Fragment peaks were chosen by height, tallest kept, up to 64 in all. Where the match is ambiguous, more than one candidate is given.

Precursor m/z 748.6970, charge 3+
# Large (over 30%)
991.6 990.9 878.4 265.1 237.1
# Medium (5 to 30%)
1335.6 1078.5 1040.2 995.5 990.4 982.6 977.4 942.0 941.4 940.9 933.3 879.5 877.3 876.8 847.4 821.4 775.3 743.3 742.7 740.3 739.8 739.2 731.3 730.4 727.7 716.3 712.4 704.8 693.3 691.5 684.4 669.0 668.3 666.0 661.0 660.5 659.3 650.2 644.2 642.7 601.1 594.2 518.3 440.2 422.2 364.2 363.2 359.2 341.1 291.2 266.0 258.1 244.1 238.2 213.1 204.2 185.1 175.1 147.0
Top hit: TYVENSKSPKDGYQENISGK, 99%
PTMs: none
Elemental formula: C96H150N26O36
Monoisotopic mass: 2243.0706 Da
Share of listed intensity explained: 34%
Protein match: Sciellin (SCEL, O95171)
Organism: Homo sapiens
Neutral mass: 2243.069 Da
Annotated peaks:
mz,ion
147.0,y1
204.2,y2
237.1,a2
265.1,b2
291.2,y3
364.2,b3
518.3,y5
668.3,y12^2+
742.7,p-H2O^3+
775.3,y7
876.8,y16^2+
941.4,y17^2+
977.4,b17^2+ or y9-H2O
990.9,y18^2+
995.5,y9
1335.6,y12

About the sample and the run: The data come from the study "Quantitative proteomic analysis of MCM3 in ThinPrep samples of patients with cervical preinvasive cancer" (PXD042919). The material is from Homo sapiens. Recorded for this sample: material: cervical cytology cells (ThinPrep liquid-based sample); method: Orbitrap Fusion Lumos, DDA. The proteins had been digested by trypsin. The fragment scans are low resolution (about ±0.5 m/z).